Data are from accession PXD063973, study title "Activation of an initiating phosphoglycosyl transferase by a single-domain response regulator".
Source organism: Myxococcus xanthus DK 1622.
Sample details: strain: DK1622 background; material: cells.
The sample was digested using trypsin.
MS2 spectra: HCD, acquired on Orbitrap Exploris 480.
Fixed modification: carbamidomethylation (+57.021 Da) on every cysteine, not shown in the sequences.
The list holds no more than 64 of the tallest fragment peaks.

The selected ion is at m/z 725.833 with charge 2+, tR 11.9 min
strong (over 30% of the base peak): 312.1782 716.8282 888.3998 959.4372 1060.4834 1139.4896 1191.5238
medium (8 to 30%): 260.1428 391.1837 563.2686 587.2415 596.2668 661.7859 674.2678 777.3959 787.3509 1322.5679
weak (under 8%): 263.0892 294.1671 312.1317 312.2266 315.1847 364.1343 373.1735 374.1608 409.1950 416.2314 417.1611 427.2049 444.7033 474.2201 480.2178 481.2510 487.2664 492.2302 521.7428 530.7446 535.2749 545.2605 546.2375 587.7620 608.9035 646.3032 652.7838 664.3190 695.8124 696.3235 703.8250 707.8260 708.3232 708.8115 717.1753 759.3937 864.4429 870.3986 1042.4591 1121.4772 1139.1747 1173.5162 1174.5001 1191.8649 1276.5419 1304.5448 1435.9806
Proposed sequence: KMMTATLSCDHR - secure, 99%
Mods: only the fixed ones
Chemical formula: C57H99N19O19S3
Matched intensity: 91%
Bonds covered: 11 of 11
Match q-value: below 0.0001
Source protein: Acetyltransferase component of pyruvate dehydrogenase complex (pdhC, Q1D8Y6)
Residues: 490-501
Protein's organism: Myxococcus xanthus
Order not fixed by the main ion series: none
Labelled peaks: 312.18 -> y2, 1191.52 -> y10, 1139.49 -> b10, 1060.48 -> y9, 716.83 -> parent-H2O++, 888.40 -> y7, 959.44 -> y8, 1322.57 -> y11, 674.27 -> y5, 787.35 -> y6, 596.27 -> y10++, 661.79 -> y11++, 391.18 -> b3, 777.40 -> b7, 563.27 -> b5, 260.14 -> b2, 587.24 -> y4, 1276.54 -> b11, 664.32 -> b6, 373.17 -> b3-H2O, 474.22 -> b4-H2O, 492.23 -> b4, 759.39 -> b7-H2O, 1174.50 -> y10-NH3, 646.30 -> b6-H2O, 652.78 -> y11-H2O++, 1173.52 -> y10-H2O, 530.74 -> y9++, 1304.54 -> y11-H2O, 427.20 -> y3, 1121.48 -> b10-H2O, 294.17 -> y2-H2O, 364.13 -> MMT internal, 545.26 -> b5-H2O, 374.16 -> b3-NH3, 444.70 -> y7++, 409.20 -> y3-H2O, 535.27 -> a5, 263.09 -> MM internal, 521.74 -> y9-H2O++, 480.22 -> y8++, 546.24 -> b5-NH3